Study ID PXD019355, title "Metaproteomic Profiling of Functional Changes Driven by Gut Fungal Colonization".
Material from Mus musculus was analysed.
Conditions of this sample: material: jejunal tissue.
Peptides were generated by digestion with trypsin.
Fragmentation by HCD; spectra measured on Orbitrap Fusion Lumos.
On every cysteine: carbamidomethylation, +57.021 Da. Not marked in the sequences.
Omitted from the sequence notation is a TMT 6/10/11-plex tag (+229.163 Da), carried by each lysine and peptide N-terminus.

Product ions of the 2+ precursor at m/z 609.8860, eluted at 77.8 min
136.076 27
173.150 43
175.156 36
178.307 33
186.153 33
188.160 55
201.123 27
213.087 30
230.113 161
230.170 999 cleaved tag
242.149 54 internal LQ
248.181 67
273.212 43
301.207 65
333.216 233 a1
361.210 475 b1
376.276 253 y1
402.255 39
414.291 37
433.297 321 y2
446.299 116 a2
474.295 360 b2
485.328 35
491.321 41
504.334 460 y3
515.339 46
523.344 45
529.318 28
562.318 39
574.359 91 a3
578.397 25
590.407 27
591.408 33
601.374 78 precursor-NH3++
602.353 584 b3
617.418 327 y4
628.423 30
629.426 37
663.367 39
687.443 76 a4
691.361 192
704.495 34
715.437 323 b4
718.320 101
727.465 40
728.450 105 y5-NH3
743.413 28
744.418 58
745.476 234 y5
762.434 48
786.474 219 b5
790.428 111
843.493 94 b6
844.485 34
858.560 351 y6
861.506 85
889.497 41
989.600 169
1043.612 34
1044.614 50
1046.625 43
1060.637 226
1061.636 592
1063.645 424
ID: MLQLAGK
Probability: 99%
Chemical formula: C49[13C]8H101N11[15N]2O13S; Calculated monoisotopic mass: 1217.7572 Da; Matched intensity: 63%; Cleavages seen: 6 of 6; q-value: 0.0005; Specificity: one end was not made by the enzyme; Residues whose order the peaks leave open: none